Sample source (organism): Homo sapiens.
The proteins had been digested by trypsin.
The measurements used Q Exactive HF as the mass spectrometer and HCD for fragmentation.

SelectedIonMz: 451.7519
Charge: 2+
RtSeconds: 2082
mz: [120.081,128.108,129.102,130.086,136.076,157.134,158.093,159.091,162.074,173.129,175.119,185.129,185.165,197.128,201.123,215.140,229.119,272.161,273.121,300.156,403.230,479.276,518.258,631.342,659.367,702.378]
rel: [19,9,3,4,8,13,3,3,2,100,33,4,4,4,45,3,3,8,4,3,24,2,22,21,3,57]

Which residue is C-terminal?
Arginine (R)

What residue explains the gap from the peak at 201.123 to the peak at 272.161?
The match is alanine (A): gap 71.038, residue mass 71.037.

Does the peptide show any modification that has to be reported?
None to report.

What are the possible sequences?
#1 SLALDIDR (confidence 99%)

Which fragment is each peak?
157.134 int(LA-CO) | 158.093 y1-NH3 | 173.129 a2 | 175.119 y1 | 185.129 int(LA) | 201.123 b2 | 229.119 int(LD) | 272.161 b3 | 273.121 y2-NH3 | 300.156 int(ALD) | 403.230 y3 | 518.258 y4 | 631.342 y5 | 702.378 y6

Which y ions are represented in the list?
y1, y3, y4, y5 and y6.

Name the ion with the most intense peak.
That's a2 at m/z 173.129, in other words the first 2 residues (SL), charge 1+, minus CO.